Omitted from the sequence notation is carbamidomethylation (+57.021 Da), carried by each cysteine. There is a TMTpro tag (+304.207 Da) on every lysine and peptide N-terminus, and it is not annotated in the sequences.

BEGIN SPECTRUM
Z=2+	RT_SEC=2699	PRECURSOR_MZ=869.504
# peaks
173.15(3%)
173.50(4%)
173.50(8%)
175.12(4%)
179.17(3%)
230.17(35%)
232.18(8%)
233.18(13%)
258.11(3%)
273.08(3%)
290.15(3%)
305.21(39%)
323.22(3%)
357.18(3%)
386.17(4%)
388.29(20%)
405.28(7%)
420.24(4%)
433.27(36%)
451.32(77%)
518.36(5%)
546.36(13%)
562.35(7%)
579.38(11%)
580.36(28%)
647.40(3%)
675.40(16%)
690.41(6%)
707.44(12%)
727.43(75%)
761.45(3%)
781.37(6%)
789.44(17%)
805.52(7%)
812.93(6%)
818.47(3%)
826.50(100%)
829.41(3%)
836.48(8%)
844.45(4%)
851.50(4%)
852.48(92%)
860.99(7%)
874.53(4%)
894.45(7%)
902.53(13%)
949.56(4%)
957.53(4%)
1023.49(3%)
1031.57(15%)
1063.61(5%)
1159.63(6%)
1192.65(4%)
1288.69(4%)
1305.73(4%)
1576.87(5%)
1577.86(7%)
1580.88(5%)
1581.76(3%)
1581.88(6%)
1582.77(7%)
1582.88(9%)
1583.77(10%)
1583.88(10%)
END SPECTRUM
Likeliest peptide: QLENLEQQK - very strong
Modified residues: only the fixed ones | Explained intensity: 39% | Backbone bonds with an ion: 8 of 8 | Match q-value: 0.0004 | Precursor neutral mass: 1736.993 Da | Order not shown by the fragments: none
Marked peaks: 305.21 = cleaved tag; 357.18 = internal LEN; 386.17 = internal EQQ; 405.28 = a_1; 433.27 = b_1; 451.32 = y_1; 518.36 = a_2; 546.36 = b_2; 562.35 = y_2-NH3; 579.38 = y_2; 647.40 = a_3; 675.40 = b_3; 690.41 = y_3-NH3; 707.44 = y_3; 761.45 = a_4; 789.44 = b_4; 818.47 = y_4-H2O; 836.48 = y_4; 860.99 = p-NH3++; 874.53 = a_5; 902.53 = b_5; 949.56 = y_5; 1031.57 = b_6; 1063.61 = y_6; 1159.63 = b_7; 1192.65 = y_7; 1305.73 = y_8

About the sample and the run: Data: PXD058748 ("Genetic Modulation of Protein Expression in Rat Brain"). Species: Rattus norvegicus. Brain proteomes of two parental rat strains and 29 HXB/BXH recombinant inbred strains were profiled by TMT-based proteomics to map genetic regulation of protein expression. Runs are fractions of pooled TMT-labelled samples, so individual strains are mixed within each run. Sample details: material: whole brain. The digestion used trypsin. MS instrument: Orbitrap Fusion | fragmentation: HCD.